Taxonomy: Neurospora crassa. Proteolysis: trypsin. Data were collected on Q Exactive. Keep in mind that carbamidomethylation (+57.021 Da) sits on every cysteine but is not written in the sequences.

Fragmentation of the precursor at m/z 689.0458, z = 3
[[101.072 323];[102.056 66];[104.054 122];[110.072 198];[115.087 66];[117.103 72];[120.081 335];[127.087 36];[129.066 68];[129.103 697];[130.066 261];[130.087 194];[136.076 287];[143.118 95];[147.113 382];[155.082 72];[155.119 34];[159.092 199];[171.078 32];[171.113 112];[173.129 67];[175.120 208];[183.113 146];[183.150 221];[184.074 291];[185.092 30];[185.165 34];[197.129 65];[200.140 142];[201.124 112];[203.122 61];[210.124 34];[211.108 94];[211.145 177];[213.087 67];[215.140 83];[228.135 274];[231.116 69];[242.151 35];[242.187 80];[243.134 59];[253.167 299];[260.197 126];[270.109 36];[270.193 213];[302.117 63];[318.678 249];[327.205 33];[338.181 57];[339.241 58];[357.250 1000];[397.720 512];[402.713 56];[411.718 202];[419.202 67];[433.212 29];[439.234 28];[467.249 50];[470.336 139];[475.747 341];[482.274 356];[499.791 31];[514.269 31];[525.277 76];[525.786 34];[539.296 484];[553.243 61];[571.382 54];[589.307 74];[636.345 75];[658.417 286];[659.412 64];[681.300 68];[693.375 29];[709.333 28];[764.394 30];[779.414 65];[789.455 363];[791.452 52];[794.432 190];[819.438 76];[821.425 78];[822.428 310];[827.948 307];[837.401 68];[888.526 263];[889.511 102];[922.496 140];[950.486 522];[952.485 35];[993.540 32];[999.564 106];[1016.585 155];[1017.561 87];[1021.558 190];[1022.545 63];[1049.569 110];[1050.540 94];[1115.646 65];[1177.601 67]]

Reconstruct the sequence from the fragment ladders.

With m/z 689.0458 and charge 3+, the precursor has a neutral mass of 2064.116 Da.

y series, C-terminal residue first, counted from water plus a proton (19.018):
y1 147.113: +128.095 = K
y2 260.197: +113.084 = L/I
y3 357.250: +97.053 = P
y4 470.336: +113.086 = L/I
y5 571.382: +101.046 = T
y6 658.417: +87.035 = S
y7 789.455: +131.038 = M
y8 888.526: +99.071 = V
y9 1016.585: +128.059 = Q
y10 1115.646: +99.061 = V
MH+ minus the last y ion: 949.48 = an open gap

The b ions, taken from the N-terminus, build up from a proton (1.007):
b2 270.193: +269.186 = possibly L/I + R (order not shown)
b4 482.274: +212.081 = possibly D + P (order not shown)
b5 539.296: +57.022 = G
b6 636.345: +97.049 = P
b7 822.428: +186.083 = W
b8 950.486: +128.058 = Q
b10 1177.601: +227.115 = possibly L/I + N, or Q + V (order not shown)

So far the sequence reads [269.186 Da][212.081 Da]GPWQVQVMSTLPLK, with masses in place of the unread parts. L is written for L/I.

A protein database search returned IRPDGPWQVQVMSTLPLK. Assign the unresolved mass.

The gap of 269.186 is IR, calculated 269.185.
The gap of 212.081 is PD, calculated 212.080.
Total: 2064.119 Da calculated, 2064.116 Da from the precursor.

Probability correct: 0.99
Peak annotations: 357.250 is y3, 129.103 is y1-H2O, 950.486 is b8, 539.296 is b5, 147.113 is y1, 789.455 is y7, 482.274 is b4, 475.747 is b8++, 101.072 is imm(Q), 822.428 is b7, 253.167 is b2-NH3, 658.417 is y6, 228.135 is int(QV), 888.526 is y8, 318.678 is b6++, 183.150 is int(LP-CO), 270.193 is b2, 175.120 is b3-H2O++, 411.718 is b7++, 159.092 is imm(W), 130.087 is y1-NH3, 794.432 is a7, 211.145 is int(LP), 1016.585 is y9, 200.140 is int(QV-CO), 922.496 is a8, 470.336 is y4, 260.197 is y2, 104.054 is imm(M), 999.564 is y9-NH3, 215.140 is int(TL), 242.187 is y2-H2O, 525.277 is b9++, 636.345 is b6, 589.307 is b10++, 155.082 is int(GP), 231.116 is int(VM), 681.300 is int(PDGPWQ), 213.087 is int(PD), 1177.601 is b10, 1115.646 is y10, 197.129 is int(TL-H2O), 203.122 is int(VM-CO), 553.243 is int(PDGPW), 339.241 is y3-H2O, 402.713 is b7-H2O++, 571.382 is y5, 127.087 is b2-NH3++, 270.109 is int(PDG), 327.205 is int(VQV), 499.791 is y9-H2O++, 185.092 is int(PD-CO), 433.212 is int(MSTL)